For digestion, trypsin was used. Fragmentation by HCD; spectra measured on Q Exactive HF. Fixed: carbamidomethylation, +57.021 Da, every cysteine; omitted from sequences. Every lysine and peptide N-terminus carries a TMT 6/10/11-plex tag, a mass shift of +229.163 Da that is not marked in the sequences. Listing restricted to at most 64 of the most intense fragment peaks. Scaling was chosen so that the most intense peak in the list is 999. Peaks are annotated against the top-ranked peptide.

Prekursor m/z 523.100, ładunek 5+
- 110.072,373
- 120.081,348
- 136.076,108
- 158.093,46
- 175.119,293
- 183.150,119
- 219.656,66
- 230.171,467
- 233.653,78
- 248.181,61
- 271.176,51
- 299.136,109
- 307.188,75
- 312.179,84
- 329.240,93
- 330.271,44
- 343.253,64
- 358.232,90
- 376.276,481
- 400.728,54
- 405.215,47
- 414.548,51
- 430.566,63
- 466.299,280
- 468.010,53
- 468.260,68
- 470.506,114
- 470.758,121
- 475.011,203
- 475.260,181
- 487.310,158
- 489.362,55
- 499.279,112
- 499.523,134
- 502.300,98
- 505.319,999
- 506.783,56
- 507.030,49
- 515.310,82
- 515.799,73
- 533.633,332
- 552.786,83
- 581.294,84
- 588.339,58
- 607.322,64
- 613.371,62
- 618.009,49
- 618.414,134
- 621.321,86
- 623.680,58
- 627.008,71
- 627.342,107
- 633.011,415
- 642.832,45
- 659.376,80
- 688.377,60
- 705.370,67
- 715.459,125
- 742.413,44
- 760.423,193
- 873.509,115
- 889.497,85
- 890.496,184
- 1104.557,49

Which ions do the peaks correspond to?
376.276 -> y1 +K, 505.319 -> y2 +E, 715.459 -> y4 +PL, 358.232 -> y4++, 618.009 -> y12+++, 329.240 -> b1 +V, 466.299 -> b2 +H, 233.653 -> b2++, 613.371 -> b3 +F, 307.188 -> b3++, 1104.557 -> b7, 552.786 -> b7++, 621.321 -> b8++ +H, 414.548 -> b8+++, 533.633 -> b9+++ +K, 633.011 -> b12+++ +PSN, 487.310 -> y2-H2O, 299.136 -> int PSN, 110.072 -> Imm-H, 120.081 -> Imm-F, 230.171 -> whole tag

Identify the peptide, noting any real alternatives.
VHFFTQDHKPSNPLEK
Certainty: very strong, 99%

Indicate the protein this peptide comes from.
Protein phosphatase 1A (Ppm1a, P20650), residues 157 to 172.